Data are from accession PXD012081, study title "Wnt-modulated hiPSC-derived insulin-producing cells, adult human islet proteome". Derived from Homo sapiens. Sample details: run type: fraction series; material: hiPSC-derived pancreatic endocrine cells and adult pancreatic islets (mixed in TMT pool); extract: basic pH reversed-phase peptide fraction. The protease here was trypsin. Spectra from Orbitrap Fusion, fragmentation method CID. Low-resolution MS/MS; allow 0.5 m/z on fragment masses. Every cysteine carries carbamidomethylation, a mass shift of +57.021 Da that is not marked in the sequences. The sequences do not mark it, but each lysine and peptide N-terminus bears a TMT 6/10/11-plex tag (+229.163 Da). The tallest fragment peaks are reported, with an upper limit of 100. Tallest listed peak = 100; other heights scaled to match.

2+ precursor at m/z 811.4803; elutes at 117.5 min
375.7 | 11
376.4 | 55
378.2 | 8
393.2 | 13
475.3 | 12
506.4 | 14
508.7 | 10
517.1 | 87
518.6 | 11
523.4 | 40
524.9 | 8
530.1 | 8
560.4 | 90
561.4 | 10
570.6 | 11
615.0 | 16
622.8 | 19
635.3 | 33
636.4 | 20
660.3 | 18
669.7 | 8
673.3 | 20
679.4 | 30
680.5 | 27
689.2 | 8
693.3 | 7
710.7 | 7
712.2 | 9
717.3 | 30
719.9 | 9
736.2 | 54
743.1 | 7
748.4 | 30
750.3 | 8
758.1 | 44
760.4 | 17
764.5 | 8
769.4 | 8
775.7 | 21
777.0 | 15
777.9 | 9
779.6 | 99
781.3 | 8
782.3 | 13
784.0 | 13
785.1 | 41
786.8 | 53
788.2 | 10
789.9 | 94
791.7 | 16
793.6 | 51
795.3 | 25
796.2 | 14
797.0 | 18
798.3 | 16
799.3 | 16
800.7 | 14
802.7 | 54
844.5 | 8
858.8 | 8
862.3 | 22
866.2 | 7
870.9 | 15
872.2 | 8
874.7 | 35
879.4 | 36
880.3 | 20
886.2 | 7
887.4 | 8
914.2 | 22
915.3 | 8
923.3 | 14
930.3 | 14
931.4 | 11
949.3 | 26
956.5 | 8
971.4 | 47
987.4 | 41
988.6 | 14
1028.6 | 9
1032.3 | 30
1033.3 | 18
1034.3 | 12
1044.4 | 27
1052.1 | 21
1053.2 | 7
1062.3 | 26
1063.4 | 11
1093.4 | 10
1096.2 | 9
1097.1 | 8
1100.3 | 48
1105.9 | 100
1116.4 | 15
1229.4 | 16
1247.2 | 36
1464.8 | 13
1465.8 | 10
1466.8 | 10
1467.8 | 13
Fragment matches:
| m/z | ion |
|---|---|
| 376.4 | y1 |
| 393.2 | b1 |
| 506.4 | b2 |
| 560.4 | y3 |
| 561.4 | y3 isotope |
| 635.3 | b3 |
| 673.3 | y4 |
| 748.4 | b4 |
| 760.4 | y5 |
| 802.7 | precursor-H2O++ |
| 844.5 | b5-H2O |
| 862.3 | b5 |
| 874.7 | y6 |
| 987.4 | y7 |
Best match: YLELNSLPSK [99%]
Modifications: only the fixed ones
Elemental formula: C69[13C]8H126N14[15N]2O21
Calculated monoisotopic mass: 1620.9493 Da
Explained intensity: 20%
Cleavages seen: 8 of 9
Protein match: Spatacsin (SPG11, Q96JI7)
Residues: 1854-1863
Observed mass: 1620.946 Da